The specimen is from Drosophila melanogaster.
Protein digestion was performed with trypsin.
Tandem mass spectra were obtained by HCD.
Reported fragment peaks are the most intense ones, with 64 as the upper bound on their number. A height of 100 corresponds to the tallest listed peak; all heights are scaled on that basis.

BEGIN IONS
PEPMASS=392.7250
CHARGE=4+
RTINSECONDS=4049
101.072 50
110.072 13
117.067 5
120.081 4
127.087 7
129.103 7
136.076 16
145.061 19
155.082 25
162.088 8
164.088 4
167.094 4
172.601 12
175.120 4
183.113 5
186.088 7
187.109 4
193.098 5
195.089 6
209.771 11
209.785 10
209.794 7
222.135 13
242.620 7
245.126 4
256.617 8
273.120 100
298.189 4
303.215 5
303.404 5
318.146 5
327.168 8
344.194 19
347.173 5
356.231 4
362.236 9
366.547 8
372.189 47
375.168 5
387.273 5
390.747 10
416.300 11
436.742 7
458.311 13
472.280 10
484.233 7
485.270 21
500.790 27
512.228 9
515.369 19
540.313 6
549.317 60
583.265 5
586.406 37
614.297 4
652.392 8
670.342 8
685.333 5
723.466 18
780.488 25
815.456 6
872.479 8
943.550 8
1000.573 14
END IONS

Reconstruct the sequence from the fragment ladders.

The uncharged mass of the precursor at m/z 392.7250 (4+) is 1566.871 Da.

With water plus a proton (19.018) as the starting point, the y ladder from the C-terminus reads:
y2 303.215: +284.197 = a mass that would fit K + R
y3 416.300: +113.085 = L/I
y4 515.369: +99.069 = V
y5 586.406: +71.037 = A
y6 723.466: +137.060 = H
y7 780.488: +57.022 = G
y8 943.550: +163.062 = Y
y9 1000.573: +57.023 = G
Interval from the last y ion to the full peptide (MH+): 567.31 = unidentified residues

b ladder, starting at 1.007 for a proton, read from the N-terminus:
b2 145.061: +144.054 = a mass that would fit G + S
b3 273.120: +128.059 = Q
b4 372.189: +99.069 = V

Joining the ladders at b 372.189 and y 1000.573: 196.12 = a mass that would fit P + V

The steps fix [144.054 Da]QV[196.12 Da]GYGHAVL[284.197 Da], where a mass stands for residues that they leave open. Any L could be I.

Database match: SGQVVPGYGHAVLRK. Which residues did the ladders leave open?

Gap 144.054 -> SG (144.053)
Gap 196.12 -> VP (196.121)
Gap 284.197 -> RK (284.196)
Calculated mass 1566.863 Da; observed 1566.871 Da.

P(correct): 0.99
Marked peaks:
303.215: y2+
416.300: y3+
515.369: y4+
586.406: y5+
723.466: y6+
362.236: y6++
780.488: y7+
390.747: y7++
943.550: y8+
472.280: y8++
1000.573: y9+
500.790: y9++
549.317: y10++
366.547: y10+++
145.061: b2+
273.120: b3+
372.189: b4+
129.103: y1-H2O+
117.067: a2+
245.126: a3+
344.194: a4+
127.087: internal PG-CO
155.082: internal PG
167.094: internal GH-CO
186.088: internal GQ
195.089: internal GH
318.146: internal PGY
375.168: internal PGYG
512.228: internal PGYGH
583.265: internal PGYGHA
101.072: imm Q
110.072: imm H
136.076: imm Y